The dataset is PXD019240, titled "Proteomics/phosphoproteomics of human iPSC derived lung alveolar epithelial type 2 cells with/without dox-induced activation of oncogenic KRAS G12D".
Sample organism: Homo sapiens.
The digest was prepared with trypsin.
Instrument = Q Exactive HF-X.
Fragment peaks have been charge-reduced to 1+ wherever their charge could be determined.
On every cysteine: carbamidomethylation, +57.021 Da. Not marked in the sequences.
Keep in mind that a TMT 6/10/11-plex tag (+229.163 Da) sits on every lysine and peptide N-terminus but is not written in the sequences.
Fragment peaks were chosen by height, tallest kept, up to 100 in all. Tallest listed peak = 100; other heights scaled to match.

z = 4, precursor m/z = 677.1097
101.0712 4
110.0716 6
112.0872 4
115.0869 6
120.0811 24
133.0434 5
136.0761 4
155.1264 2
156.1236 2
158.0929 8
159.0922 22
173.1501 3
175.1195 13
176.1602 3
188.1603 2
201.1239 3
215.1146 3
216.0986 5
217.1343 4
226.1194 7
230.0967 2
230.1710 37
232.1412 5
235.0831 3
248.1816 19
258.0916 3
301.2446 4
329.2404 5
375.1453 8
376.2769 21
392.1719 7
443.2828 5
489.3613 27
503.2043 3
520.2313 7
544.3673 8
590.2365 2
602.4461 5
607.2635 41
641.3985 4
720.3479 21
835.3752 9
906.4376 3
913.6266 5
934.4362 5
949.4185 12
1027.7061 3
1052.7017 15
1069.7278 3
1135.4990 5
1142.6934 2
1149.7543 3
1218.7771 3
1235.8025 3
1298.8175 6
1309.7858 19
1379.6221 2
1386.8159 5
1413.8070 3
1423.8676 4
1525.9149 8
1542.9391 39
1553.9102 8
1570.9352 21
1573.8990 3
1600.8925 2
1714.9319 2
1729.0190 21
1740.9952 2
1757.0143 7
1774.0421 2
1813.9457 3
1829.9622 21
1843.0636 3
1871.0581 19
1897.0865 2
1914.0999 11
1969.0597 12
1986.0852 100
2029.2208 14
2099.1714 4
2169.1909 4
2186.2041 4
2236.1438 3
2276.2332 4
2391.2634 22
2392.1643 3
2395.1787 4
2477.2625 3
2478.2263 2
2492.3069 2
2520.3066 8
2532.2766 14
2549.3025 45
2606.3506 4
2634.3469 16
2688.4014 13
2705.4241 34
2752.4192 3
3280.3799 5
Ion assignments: 175.1195 [y(1)], 232.1412 [y(2)], 392.1719 [y(3)], 520.2313 [y(4)], 607.2635 [y(5)], 720.3479 [y(6)], 835.3752 [y(7)], 949.4185 [y(8)], 1135.4990 [y(9)], 1379.6221 [y(11)], 329.2404 [b(1)], 443.2828 [b(2)], 913.6266 [b(4)], 1069.7278 [b(5)], 1423.8676 [b(8)], 1570.9352 [b(9)], 1757.0143 [b(10)], 1871.0581 [b(11)], 1986.0852 [b(12)], 2099.1714 [b(13)], 2186.2041 [b(14)], 158.0929 [y(1)-17], 215.1146 [y(2)-17], 375.1453 [y(3)-17], 503.2043 [y(4)-17], 590.2365 [y(5)-17], 1052.7017 [b(5)-17], 1149.7543 [b(6)-17], 1309.7858 [b(7)-17], 1553.9102 [b(9)-17], 1969.0597 [b(12)-17], 2169.1909 [b(14)-17], 301.2446 [a(1)], 1542.9391 [a(9)], 1729.0190 [a(10)], 1843.0636 [a(11)], 2705.4241 [prec], 201.1239 [internal-IS], 216.0986 [internal-SQ], 230.0967 [internal-PC-28], 258.0916 [internal-PC], 101.0712 [immonium Q], 112.0872 [immonium R-17], 120.0811 [immonium F], 133.0434 [immonium C(cam)], 159.0922 [immonium W], 230.1710 [tag ion]
Top hit: VNLKRPCPFWNDISQCGR
Posterior probability: 99%
Elemental formula: C113[13C]8H191N33[15N]2O31S2
Share of listed intensity explained: 61%
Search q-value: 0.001
Source protein: ERO1-like protein alpha (ERO1A, Q96HE7)
Observed mass: 2704.410 Da
Stretches of unproven order: L3-K4, P6-C7